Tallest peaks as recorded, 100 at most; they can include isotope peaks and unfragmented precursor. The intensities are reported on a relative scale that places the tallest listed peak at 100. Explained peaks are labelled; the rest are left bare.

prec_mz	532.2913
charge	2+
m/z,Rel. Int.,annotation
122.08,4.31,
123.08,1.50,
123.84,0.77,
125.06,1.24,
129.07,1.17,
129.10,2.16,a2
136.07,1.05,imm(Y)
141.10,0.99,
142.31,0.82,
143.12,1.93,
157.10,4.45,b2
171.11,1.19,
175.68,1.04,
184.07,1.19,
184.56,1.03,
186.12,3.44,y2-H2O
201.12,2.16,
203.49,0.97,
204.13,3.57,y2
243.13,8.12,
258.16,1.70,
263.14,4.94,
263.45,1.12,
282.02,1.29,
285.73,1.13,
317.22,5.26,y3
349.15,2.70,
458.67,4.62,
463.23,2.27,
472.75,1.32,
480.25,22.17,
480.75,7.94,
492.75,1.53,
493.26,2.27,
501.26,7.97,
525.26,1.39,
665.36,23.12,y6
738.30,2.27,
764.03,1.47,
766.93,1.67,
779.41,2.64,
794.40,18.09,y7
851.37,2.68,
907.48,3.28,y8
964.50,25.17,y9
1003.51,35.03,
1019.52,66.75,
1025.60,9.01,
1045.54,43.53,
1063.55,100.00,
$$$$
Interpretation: VGLEGYQIGK
Probability: 99%
Modifications: none; Chemical formula: C48H78N12O15; Theoretical neutral mass: 1062.5710 Da; Matched intensity: 20%; Precursor neutral mass: 1062.568 Da; Residues the ladder does not order: G5-Q7, G9-K10

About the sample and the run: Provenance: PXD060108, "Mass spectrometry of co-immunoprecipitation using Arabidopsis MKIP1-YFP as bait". Sampled organism(s): Arabidopsis thaliana. The proteins underwent trypsin digestion. Spectra from Q Exactive. The software merged each recognised isotope cluster into one peak at charge 1.